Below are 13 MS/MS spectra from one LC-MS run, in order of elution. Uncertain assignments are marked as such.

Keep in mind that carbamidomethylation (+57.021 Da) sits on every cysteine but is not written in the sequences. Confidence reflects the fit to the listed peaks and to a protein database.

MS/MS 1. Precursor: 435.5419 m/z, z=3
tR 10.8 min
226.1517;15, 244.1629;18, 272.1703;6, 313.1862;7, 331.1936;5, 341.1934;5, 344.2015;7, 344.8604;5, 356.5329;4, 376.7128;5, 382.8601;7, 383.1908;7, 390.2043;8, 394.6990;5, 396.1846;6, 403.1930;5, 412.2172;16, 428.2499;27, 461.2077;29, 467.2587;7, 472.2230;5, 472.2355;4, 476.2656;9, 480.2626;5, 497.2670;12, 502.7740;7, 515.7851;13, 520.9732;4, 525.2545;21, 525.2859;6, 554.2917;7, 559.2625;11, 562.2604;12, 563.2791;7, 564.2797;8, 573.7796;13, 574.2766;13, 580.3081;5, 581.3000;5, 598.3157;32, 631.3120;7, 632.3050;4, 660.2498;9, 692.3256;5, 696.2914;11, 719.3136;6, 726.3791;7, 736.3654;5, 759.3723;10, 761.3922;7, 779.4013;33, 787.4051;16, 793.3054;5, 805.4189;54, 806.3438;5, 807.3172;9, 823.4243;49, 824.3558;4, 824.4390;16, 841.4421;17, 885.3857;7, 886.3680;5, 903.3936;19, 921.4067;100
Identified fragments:
244.1629  y2+ +PK
331.1936  y3+ +S
428.2499  y4+ +P
696.2914  y6+ +TS(ph)
824.3558  y7+ +Q
921.4067  y8+ +P
461.2077  y8++
525.2545  y9++ +K
573.7796  y10++ +P
313.1862  y3-H2O+
497.2670  y5-H3PO4+
598.3157  y6-H3PO4+
726.3791  y7-H3PO4+
806.3438  y7-H2O+
807.3172  y7-NH3+
823.4243  y8-H3PO4+
903.3936  y8-H2O+
412.2172  y8-H3PO4++
476.2656  y9-H3PO4++
779.4013  b8-H3PO4+
390.2043  b8-H3PO4++
719.3136  int(PKPQTS(ph))
574.2766  y10++ isotope
Suggested sequence: SAPKPQTS(ph)PSPK
Assignment confidence: 90%
Other candidates: SAPKPQT(ph)SPSPK, probability 5%
Same sequence; the site is what is uncertain.
Modifications: phosphorylation on S8
Error: -10.3 ppm
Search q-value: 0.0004
Taxon: Homo sapiens
Order not fixed by the main ion series: S1-A2, T7-S8, P11-K12

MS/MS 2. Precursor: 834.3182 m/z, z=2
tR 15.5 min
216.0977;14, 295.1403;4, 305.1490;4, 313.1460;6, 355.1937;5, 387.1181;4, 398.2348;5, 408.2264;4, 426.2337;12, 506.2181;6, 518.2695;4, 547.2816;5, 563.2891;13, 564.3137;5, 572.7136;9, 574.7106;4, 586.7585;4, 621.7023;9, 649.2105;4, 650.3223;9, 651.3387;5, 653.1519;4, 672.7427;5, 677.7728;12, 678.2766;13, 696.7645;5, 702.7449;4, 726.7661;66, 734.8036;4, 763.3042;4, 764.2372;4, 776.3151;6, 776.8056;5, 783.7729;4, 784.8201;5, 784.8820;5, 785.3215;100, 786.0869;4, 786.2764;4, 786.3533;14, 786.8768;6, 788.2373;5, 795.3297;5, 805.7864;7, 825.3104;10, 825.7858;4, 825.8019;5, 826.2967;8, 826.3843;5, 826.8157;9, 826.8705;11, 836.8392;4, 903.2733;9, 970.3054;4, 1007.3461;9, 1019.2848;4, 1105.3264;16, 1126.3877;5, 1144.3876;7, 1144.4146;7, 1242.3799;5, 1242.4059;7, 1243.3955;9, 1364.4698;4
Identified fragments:
506.2181  y4+
788.2373  y6+ +S(ph)D
903.2733  y7+ +D
1105.3264  y9+ +SD
1242.3799  y10+ +H
621.7023  y10++
726.7661  y12++ +PL
216.0977  b2+ +TN
313.1460  b3+ +P
426.2337  b4+ +L
563.2891  b5+ +H
650.3223  b6+ +S
1364.4698  b12+
1007.3461  y9-H3PO4+
1144.4146  y10-H3PO4+
572.7136  y10-H3PO4++
677.7728  y12-H3PO4++
734.8036  y13-H3PO4++
295.1403  b3-H2O+
408.2264  b4-H2O+
1144.3876  b10-H2O+
398.2348  a4+
785.3215  p-H3PO4++
825.3104  p-H2O++
825.8019  p-NH3++
678.2766  y12-H3PO4++ isotope
826.2967  p-NH3++ isotope
Suggested sequence: TNPLHSDDS(ph)DSDER
Assignment confidence: 95%
Modifications: phosphorylation on S9
Error: +6.6 ppm
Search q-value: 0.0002
Taxon: Homo sapiens
Order not fixed by the main ion series: T1-N2, S9-D10, S11-D12, E13-R14

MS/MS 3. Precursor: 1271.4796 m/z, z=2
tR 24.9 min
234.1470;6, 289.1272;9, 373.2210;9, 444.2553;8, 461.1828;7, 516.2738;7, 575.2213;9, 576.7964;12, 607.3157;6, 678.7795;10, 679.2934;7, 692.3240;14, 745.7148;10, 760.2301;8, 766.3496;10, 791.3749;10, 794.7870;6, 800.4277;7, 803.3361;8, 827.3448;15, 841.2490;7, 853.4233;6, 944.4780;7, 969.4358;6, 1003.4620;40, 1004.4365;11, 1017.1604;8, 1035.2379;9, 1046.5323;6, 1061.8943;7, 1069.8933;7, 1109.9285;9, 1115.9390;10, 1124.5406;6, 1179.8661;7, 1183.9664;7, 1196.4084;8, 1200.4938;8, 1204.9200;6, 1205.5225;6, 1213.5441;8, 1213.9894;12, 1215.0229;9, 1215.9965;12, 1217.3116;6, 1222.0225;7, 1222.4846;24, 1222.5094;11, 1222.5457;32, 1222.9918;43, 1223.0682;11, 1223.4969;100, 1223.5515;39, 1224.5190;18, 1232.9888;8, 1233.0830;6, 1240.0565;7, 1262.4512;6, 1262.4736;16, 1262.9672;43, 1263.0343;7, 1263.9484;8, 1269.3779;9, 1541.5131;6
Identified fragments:
373.2210  y3+ +PTR
444.2553  y4+ +A
791.3749  y7+ +SME
1003.4620  y9+ +PD
827.3448  b7+
1222.4846  p-H3PO4++
1262.4736  p-H2O++
1262.9672  p-NH3++
1222.9918  p-H3PO4++ isotope
1223.4969  p-H3PO4++ 2nd isotope
Suggested sequence: EERPAEDGS(ph)DEEDPDSMEAPTR
Assignment confidence: 60%

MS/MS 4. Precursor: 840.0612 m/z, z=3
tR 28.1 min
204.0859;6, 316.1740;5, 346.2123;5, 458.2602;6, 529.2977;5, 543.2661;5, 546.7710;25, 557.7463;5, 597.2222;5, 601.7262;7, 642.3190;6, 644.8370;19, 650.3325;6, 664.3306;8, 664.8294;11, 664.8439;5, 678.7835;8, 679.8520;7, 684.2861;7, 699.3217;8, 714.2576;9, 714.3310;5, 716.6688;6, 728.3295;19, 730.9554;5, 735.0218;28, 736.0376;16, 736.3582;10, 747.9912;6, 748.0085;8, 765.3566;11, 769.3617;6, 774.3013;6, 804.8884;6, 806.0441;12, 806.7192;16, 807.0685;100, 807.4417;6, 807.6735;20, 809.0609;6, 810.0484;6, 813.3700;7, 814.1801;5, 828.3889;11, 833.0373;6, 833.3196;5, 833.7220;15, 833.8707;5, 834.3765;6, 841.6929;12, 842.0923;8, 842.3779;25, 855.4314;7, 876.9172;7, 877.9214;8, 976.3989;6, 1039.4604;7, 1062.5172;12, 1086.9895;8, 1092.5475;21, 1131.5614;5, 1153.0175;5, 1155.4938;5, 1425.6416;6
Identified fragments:
529.2977  y5+
1092.5475  y10+
546.7710  y10++
644.8370  y12++ +PV
728.3295  y13++ +S(ph)
828.3889  y15++ +TV
876.9172  y16++ +P
806.0441  y22+++
765.3566  b7+
1062.5172  b10+ +PTV
1425.6416  b13+ +S(ph)PV
1086.9895  b20++
769.3617  y14-NH3++
1131.5614  b11-H3PO4+
664.3306  b13-H3PO4++
807.0685  p-H3PO4+++
833.7220  p-H2O+++
664.8294  b13-H3PO4++ isotope
Suggested sequence: TLTGPKS(ph)PTVS(ph)PVPSHNQSPPTK picked at isotope +1
Assignment confidence: 35%
Other candidates: T(ph)LTGPKSPTVS(ph)PVPSHNQSPPTK picked at isotope +1, probability 25%; TLT(ph)GPKSPTVS(ph)PVPSHNQSPPTK picked at isotope +1, probability 5%
Same sequence; the site is what is uncertain.

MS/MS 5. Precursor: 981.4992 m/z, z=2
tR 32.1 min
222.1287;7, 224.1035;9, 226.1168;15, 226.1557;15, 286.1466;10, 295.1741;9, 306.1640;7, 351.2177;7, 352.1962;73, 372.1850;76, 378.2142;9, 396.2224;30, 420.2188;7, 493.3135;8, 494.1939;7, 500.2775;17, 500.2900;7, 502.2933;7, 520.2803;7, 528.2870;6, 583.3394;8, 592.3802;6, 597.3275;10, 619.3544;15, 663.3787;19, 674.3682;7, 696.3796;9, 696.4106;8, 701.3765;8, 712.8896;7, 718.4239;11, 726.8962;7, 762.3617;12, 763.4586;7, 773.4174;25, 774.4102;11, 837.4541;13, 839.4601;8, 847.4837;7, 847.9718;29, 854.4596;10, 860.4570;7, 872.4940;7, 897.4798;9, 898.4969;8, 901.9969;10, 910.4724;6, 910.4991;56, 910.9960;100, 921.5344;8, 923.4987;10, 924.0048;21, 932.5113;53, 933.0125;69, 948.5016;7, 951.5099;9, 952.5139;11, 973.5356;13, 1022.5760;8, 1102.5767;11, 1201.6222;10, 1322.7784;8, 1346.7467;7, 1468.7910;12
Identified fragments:
372.1850  y3+ +PQQ
500.2775  y4+ +K
773.4174  y7+ +TTA
872.4940  y8+ +V
973.5356  y9+ +T
1102.5767  y10+ +E
1201.6222  y11+ +V
1468.7910  y14+ +PAV
847.4837  y16++ +PK
494.1939  b4+
854.4596  y8-H2O+
396.2224  b4-H3PO4+
663.3787  b7-H3PO4+
932.5113  p-H3PO4++
493.3135  int(PKPAV)
592.3802  int(PKPAVV)
597.3275  int(PAVVET)
933.0125  p-H3PO4++ isotope
Suggested sequence: TS(ph)PKPAVVETVTTAKPQQ
Assignment confidence: 65%
Other candidates: T(ph)SPKPAVVETVTTAKPQQ, probability 35%
Same sequence; the site is what is uncertain.
Taxon: Homo sapiens

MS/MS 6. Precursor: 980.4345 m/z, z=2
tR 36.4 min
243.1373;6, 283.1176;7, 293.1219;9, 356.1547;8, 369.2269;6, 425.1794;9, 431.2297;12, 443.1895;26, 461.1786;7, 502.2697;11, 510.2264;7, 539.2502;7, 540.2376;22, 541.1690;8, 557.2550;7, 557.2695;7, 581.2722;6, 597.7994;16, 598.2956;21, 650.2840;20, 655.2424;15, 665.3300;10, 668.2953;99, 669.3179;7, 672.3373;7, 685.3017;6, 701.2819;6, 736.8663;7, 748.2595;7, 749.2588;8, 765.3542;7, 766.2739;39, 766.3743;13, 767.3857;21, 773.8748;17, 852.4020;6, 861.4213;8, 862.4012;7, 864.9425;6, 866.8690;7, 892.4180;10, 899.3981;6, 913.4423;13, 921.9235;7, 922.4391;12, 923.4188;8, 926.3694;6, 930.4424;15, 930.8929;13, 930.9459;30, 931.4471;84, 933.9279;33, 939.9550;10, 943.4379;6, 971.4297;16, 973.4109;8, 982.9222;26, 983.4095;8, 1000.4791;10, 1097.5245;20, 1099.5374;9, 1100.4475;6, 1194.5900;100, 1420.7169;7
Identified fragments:
431.2297  y3+ +QQR
502.2697  y4+ +A
665.3300  y5+ +Y
766.3743  y6+ +T
913.4423  y7+ +F
1000.4791  y8+ +S
1097.5245  y9+ +P
1194.5900  y10+ +P
597.7994  y10++
541.1690  b6+
766.2739  b8+ +PQ
852.4020  y16-H3PO4++
356.1547  b5-H2O+
443.1895  b6-H3PO4+
540.2376  b7-H3PO4+
668.2953  b8-H3PO4+
748.2595  b8-H2O+
749.2588  b8-NH3+
765.3542  b9-H3PO4+
862.4012  b10-H3PO4+
931.4471  p-H3PO4++
971.4297  p-H2O++
598.2956  y10++ isotope
Suggested sequence: SAGTGS(ph)PQPPSFTYAQQR
Assignment confidence: 80%
Other candidates: S(ph)AGTGSPQPPSFTYAQQR, probability 10%; SAGT(ph)GSPQPPSFTYAQQR, probability 10%
Same sequence; the site is what is uncertain.
Taxon: Homo sapiens

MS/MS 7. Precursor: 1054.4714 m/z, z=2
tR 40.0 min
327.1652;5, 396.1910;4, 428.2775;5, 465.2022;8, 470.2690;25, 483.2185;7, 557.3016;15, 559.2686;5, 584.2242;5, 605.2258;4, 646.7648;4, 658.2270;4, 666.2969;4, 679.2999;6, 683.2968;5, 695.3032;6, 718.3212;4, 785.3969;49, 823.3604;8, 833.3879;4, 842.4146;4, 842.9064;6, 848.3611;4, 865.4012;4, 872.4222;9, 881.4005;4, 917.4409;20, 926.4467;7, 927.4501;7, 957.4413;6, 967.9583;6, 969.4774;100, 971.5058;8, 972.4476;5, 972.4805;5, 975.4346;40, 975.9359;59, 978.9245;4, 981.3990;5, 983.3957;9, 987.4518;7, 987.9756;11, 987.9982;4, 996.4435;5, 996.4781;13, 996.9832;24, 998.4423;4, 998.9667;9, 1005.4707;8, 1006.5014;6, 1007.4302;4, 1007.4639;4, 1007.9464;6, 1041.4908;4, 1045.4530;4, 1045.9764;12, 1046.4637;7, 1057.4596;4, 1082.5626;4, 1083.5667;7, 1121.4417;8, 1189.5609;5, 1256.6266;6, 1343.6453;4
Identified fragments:
470.2690  y4+
557.3016  y5+ +S
785.3969  y7+ +PM
872.4222  y8+ +S
969.4774  y9+ +P
1082.5626  y10+ +L
1256.6266  y12+ +SS
1343.6453  y13+ +S
975.4346  y19++
327.1652  b4+
926.4467  y19-H3PO4++
483.2185  b6-H3PO4+
1121.4417  b12-H2O+
1005.4707  p-H3PO4++
1045.4530  p-H2O++
559.2686  int(PSSSSL)
975.9359  y19++ isotope
Suggested sequence: GTPASS(ph)PSSSSLPSPMSPTPR
Assignment confidence: 55%
Other candidates: GTPAS(ph)SPSSSSLPSPMSPTPR, probability 20%; GTPASSPS(ph)SSSLPSPMSPTPR, probability 10%; GTPASSPSS(ph)SSLPSPMSPTPR, probability 10%
Same sequence; the site is what is uncertain.
Taxon: Homo sapiens

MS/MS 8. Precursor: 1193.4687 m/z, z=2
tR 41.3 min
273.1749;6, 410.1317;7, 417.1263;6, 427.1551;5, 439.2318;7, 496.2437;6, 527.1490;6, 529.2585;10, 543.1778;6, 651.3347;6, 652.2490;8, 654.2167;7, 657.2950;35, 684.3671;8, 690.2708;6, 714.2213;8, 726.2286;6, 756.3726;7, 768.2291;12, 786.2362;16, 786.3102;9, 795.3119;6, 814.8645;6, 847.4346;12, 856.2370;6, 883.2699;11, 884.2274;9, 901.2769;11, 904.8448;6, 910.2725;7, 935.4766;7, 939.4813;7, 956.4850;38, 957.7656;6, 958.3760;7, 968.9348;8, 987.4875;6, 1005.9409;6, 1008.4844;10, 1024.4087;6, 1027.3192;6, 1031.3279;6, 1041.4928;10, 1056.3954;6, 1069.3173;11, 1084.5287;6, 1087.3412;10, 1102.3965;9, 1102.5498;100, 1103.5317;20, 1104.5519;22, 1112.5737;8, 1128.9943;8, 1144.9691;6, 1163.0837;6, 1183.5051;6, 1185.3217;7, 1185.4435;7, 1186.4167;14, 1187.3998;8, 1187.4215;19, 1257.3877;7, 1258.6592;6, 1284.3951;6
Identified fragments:
684.3671  y6+
847.4346  y7+ +Y
1102.5498  y10+ +PAS
1258.6592  y12+ +GV
884.2274  b8+
1185.3217  b11+ +DEG
1284.3951  b12+ +V
987.4875  y9-H2O+
1084.5287  y10-H2O+
427.1551  b5-H3PO4+
901.2769  b9-H3PO4+
1087.3412  b11-H3PO4+
1186.4167  b12-H3PO4+
856.2370  a8+
657.2950  int(PASYHT)
1187.4215  b12-H3PO4+ isotope
Suggested sequence: GGQS(ph)DDDEDEGVPASYHTVSLQ
Assignment confidence: 90%
Modifications: phosphorylation on S4
Error: -2.2 ppm
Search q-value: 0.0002
Taxon: Homo sapiens
Order not fixed by the main ion series: G1-E8, D9-E10, P13-S15, H17-Q22

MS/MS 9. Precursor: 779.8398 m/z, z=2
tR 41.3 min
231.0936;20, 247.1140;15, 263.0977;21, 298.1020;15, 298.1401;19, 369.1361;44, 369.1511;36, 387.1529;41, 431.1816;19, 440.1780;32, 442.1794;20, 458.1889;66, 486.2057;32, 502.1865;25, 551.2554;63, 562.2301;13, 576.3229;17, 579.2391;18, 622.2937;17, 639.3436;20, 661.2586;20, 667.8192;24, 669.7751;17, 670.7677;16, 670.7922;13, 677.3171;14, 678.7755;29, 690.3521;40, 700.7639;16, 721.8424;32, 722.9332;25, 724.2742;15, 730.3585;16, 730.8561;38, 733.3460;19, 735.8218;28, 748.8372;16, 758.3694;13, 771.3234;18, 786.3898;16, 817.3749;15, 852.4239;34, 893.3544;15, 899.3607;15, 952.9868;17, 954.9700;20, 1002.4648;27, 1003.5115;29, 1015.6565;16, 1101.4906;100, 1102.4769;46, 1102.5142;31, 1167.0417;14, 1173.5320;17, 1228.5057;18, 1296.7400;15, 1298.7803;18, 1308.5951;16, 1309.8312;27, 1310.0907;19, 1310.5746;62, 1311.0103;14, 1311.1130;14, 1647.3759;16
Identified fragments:
639.3436  y6+
1101.4906  y10+
551.2554  y10++
622.2937  y12++ +AA
387.1529  b4+
458.1889  b5+ +A
678.7755  b13++
1003.5115  y10-H3PO4+
298.1020  b3-H2O+
369.1361  b4-H2O+
440.1780  b5-H2O+
669.7751  b13-H2O++
231.0936  a2+
730.8561  p-H3PO4++
771.3234  p-NH3++
Suggested sequence: EEGAAPS(ph)PTHVAELA
Assignment confidence: 65%

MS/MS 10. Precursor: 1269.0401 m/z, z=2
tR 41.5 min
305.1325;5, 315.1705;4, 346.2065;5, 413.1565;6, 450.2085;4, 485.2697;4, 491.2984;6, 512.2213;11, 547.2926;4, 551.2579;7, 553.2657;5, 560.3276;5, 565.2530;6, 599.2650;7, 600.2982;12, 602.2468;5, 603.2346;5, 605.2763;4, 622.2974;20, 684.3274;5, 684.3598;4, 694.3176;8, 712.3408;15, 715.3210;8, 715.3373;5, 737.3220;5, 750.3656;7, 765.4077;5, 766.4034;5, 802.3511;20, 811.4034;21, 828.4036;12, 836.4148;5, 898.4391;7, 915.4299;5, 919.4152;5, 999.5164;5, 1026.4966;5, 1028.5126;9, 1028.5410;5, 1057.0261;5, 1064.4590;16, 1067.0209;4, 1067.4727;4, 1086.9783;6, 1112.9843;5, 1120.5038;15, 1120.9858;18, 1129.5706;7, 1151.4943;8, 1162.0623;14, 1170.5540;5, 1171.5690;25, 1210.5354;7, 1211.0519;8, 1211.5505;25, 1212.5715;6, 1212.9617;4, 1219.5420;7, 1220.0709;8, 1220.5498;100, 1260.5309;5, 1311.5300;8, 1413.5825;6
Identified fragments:
413.1565  b4+
512.2213  b5+ +V
599.2650  b6+ +S
712.3408  b7+ +L
811.4034  b8+ +V
898.4391  b9+ +S
1026.4966  b11+ +GA
1170.5540  b13+ +SG
1413.5825  b14+ +Y(ph)
491.2984  y4-H3PO4+
766.4034  y7-H3PO4+
694.3176  b7-H2O+
1219.5420  p-H3PO4++
Suggested sequence: HGSMVSLVSGASGY(ph)SATSTSS(ph)FKK picked at isotope +1
Assignment confidence: 25%
Other candidates: HGSMVSLVSGASGYS(ph)ATSTSS(ph)FKK picked at isotope +1, probability 15%; HGSMVSLVSGAS(ph)GYSATSTSS(ph)FKK picked at isotope +1, probability 10%; HGSMVSLVSGASGY(ph)SATSTS(ph)SFKK picked at isotope +1, probability 5%
Same sequence; the site is what is uncertain.

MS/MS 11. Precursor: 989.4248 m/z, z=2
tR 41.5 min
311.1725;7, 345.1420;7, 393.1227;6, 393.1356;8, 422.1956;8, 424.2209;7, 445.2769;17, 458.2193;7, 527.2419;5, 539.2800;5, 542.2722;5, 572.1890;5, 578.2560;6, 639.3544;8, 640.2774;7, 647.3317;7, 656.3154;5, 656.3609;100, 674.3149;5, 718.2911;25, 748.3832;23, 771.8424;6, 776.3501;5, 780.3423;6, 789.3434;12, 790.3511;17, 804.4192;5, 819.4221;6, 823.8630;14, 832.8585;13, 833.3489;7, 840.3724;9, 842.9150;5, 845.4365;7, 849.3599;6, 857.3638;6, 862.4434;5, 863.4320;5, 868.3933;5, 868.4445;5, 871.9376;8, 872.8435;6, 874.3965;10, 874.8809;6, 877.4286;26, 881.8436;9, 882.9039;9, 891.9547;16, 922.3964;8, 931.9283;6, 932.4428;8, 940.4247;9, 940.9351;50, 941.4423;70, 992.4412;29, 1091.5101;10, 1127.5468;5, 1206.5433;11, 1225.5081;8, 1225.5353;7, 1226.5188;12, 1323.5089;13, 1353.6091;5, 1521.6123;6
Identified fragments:
445.2769  y5+
647.3317  y7+ +DS
748.3832  y8+ +T
877.4286  y9+ +E
992.4412  y10+ +D
1091.5101  y11+ +V
1206.5433  y12+ +D
1353.6091  y13+ +F
458.2193  b4+
776.3501  y15-H3PO4++
840.3724  y16-H3PO4++
311.1725  b3-H2O+
527.2419  b5-H3PO4+
674.3149  b6-H3PO4+
789.3434  b7-H3PO4+
940.4247  p-H3PO4++
Suggested sequence: ISQES(ph)FDVDETDSGAGLK
Assignment confidence: 95%
Modifications: phosphorylation on S5
Error: +5.0 ppm
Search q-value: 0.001
Taxon: Homo sapiens
Order not fixed by the main ion series: I1-E4, D12-S13, G14-K18

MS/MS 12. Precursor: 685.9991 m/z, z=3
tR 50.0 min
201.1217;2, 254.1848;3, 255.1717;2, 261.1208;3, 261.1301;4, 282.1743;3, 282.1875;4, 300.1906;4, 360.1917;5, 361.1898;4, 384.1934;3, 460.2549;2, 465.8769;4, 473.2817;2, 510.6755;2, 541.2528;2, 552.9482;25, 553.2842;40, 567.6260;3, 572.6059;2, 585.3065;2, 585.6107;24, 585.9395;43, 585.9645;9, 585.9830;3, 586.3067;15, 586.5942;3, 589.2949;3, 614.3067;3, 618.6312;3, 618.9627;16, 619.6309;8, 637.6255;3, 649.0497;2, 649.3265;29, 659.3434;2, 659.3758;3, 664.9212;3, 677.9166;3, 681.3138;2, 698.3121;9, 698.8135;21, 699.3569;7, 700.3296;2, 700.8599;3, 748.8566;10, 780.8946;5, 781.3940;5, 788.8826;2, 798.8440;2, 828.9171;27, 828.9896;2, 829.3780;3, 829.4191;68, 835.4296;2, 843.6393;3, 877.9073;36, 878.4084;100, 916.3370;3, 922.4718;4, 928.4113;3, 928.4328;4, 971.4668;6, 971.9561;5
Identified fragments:
698.3121  y11++
829.3780  y13++ +YV
877.9073  y14++ +P
618.6312  y15+++ +V
201.1217  b2+ +LS
300.1906  b3+ +V
659.3758  b6+ +PYV
649.3265  y11-H3PO4++
828.9171  y14-H3PO4++
618.9627  y15+++ isotope
698.8135  y11++ isotope
829.4191  y14-H3PO4++ isotope
878.4084  y14++ isotope
Suggested sequence: LSVPYVPQVTDEDRLS(ph)R picked at isotope +2
Assignment confidence: 55%
Other candidates: LSVPYVPQVT(ph)DEDRLSR picked at isotope +2, probability 10%
Same sequence; the site is what is uncertain.

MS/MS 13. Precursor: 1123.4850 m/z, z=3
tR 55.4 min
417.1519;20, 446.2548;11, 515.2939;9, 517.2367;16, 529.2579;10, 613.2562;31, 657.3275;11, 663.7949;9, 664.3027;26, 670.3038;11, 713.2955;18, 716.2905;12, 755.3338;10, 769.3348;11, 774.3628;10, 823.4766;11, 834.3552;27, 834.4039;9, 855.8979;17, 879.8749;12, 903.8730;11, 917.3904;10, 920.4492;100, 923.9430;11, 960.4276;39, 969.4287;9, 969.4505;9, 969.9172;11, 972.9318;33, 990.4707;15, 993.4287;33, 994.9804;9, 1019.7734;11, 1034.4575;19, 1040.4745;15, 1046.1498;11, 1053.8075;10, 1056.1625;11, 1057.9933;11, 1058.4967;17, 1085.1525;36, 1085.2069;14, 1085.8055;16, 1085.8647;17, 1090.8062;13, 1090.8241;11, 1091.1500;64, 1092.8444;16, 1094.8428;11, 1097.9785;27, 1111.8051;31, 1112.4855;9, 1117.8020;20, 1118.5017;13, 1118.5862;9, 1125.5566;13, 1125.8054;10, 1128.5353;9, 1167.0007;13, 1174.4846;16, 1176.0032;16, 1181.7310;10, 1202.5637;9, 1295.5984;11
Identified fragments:
446.2548  y4+
613.2562  y5+ +S(ph)
920.4492  y8+ +PPL
1174.4846  y10+ +SS(ph)
716.2905  y12++ +EQ
972.9318  y17++
417.1519  b3+ +CQQ
670.3038  b5+ +PR
769.3348  b12++
969.4287  b16++
1097.9785  b18++ +EQ
774.3628  y14-H3PO4++
923.9430  y17-H3PO4++
663.7949  b11-H3PO4++
903.8730  b15-H2O++
960.4276  b16-H2O++
1176.0032  b20-H3PO4++
1090.8241  p-H3PO4+++
1117.8020  p-NH3+++
Suggested sequence: CQQPRT(ph)PS(ph)PLVLEGTIEQSS(ph)PPLS(ph)PTTK
Assignment confidence: 55%
Other candidates: CQQPRT(ph)PS(ph)PLVLEGTIEQS(ph)SPPLS(ph)PTTK, probability 25%
Same sequence; the site is what is uncertain.

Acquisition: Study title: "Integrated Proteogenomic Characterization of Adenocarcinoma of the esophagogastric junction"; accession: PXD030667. Sample: Homo sapiens. enzyme=trypsin. Spectra from autoflex.